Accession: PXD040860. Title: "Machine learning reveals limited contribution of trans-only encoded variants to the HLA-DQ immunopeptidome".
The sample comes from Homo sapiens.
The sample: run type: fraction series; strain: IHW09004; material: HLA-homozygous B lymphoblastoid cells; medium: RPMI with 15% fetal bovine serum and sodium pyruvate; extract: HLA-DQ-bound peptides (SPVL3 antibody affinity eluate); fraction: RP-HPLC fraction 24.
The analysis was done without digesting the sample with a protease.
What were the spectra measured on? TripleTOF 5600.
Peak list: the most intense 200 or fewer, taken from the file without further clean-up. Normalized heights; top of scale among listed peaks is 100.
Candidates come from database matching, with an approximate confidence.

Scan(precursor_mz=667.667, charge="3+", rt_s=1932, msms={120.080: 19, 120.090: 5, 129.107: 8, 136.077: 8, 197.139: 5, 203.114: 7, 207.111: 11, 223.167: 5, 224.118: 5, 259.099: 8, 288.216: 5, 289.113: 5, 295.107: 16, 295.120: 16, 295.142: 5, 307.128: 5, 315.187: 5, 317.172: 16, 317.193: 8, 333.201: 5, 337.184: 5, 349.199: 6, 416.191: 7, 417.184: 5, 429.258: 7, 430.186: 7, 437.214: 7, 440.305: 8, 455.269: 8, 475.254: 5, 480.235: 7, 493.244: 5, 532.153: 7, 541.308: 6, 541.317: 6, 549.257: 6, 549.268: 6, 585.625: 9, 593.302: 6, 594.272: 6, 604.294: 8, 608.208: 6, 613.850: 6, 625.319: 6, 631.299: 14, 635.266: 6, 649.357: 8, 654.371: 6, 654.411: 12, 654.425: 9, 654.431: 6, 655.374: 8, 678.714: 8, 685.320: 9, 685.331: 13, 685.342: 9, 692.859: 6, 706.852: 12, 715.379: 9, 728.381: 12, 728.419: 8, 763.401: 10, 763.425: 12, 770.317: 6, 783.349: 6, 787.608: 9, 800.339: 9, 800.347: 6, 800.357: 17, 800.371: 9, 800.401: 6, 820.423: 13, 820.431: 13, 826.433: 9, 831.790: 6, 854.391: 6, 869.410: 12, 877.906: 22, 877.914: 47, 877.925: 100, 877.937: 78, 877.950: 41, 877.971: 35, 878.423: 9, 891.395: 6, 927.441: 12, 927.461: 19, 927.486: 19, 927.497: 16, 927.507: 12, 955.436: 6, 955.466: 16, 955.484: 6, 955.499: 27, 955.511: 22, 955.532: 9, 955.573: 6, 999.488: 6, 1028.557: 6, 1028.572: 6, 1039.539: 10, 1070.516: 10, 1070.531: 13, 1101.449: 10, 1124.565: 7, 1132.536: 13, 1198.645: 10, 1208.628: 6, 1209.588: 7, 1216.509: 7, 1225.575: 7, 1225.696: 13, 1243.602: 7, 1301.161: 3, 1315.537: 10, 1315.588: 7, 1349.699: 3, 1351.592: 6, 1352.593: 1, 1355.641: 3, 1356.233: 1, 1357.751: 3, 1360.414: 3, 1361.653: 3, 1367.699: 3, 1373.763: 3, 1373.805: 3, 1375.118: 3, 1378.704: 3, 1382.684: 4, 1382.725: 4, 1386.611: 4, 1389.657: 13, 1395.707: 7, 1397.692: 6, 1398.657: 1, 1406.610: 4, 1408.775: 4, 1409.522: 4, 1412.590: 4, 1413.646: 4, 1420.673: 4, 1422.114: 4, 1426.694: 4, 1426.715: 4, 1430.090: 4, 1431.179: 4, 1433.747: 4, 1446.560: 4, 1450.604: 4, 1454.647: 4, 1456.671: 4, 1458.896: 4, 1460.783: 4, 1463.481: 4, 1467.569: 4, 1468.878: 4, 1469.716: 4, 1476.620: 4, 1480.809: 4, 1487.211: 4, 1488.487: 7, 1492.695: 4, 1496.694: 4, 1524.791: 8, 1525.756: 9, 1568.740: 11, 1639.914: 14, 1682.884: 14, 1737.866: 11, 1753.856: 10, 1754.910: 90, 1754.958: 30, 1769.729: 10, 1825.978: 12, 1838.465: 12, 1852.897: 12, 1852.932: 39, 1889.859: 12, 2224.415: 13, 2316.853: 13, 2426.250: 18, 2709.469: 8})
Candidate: LGLRVDWDDRWINDVE (0.99)
Modified residues: none | Calculated monoisotopic mass: 1999.9752 Da | Explained intensity: 19% | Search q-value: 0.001 | Source protein: Sodium/potassium-transporting ATPase subunit alpha-1 (ATP1A1, P05023) | Position in protein: 884-899 | Species: Homo sapiens | Observed mass: 1999.979 Da | Residues whose order the peaks leave open: L1-R4, V5-D6, W7-D8, R10-W11
Fragment matches:
| m/z | ion |
|---|---|
| 440.305 | b4 |
| 654.411 | b6 |
| 955.499 | b8 |
| 1070.531 | b9 |
| 706.852 | b11++ |
| 1525.756 | b12 |
| 763.401 | b12++ |
| 820.423 | b13++ |
| 1754.910 | b14 |
| 877.937 | b14++ |
| 927.461 | b15++ |
| 1208.628 | b10-H2O |
| 1209.588 | b10-NH3 |
| 1395.707 | b11-NH3 |
| 1737.866 | b14-NH3 |
| 869.410 | b14-NH3++ |
| 927.507 | a8 |